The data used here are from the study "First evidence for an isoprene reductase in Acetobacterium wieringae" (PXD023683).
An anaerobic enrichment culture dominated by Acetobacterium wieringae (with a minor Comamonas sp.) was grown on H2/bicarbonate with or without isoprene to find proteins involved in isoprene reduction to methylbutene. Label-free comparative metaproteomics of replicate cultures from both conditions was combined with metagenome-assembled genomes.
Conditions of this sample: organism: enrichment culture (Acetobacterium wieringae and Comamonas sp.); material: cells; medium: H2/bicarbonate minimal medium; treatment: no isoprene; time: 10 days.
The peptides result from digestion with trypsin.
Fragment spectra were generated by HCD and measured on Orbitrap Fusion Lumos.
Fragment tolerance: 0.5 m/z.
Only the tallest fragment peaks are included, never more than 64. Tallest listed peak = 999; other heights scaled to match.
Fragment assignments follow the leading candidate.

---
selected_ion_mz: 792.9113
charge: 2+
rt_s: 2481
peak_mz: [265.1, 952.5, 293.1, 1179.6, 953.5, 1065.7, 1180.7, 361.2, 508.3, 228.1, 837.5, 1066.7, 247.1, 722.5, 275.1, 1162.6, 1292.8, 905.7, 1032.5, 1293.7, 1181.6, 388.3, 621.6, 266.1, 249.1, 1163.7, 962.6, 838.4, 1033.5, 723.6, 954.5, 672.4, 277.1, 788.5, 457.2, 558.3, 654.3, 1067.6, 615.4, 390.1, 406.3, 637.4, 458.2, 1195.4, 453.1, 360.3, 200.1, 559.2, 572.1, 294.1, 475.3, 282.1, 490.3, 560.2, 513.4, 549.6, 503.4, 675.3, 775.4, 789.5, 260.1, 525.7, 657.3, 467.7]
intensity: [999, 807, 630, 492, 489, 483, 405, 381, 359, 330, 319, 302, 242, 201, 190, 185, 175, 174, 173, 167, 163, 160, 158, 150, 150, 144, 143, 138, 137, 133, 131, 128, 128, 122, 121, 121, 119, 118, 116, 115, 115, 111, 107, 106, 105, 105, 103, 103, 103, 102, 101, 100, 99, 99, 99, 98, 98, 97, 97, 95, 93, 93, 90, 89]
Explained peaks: [(260.1, "y2 +LK"), (361.2, "y3 +T"), (508.3, "y4 +F"), (621.6, "y5 +L"), (722.5, "y6 +T"), (837.5, "y7 +D"), (952.5, "y8 +D"), (1065.7, "y9 +L"), (1179.6, "y10 +N"), (1292.8, "y11 +L"), (293.1, "b2 +EY"), (406.3, "b3 +L"), (490.3, "y4-H2O"), (1162.6, "y10-NH3"), (275.1, "b2-H2O"), (388.3, "b3-H2O"), (615.4, "b5-H2O"), (265.1, "a2"), (838.4, "y7 M+1"), (953.5, "y8 M+1"), (1066.7, "y9 M+1"), (1163.7, "y10-NH3 M+1"), (1180.7, "y10 M+1"), (1293.7, "y11 M+1")]
Proposed peptide: EYLNLDDTLFTLK
Estimated confidence: near certain
Other contenders: none close
Modifications: none | Formula: C73H113N15O24 | Monoisotopic mass: 1583.8083 Da | Mass error: -0.2 ppm | Intensity explained: 60% | Bonds covered: 10 of 12 | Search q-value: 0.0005 | Neutral mass: 1583.808 Da | Order taken from the database: E1-Y2, L12-K13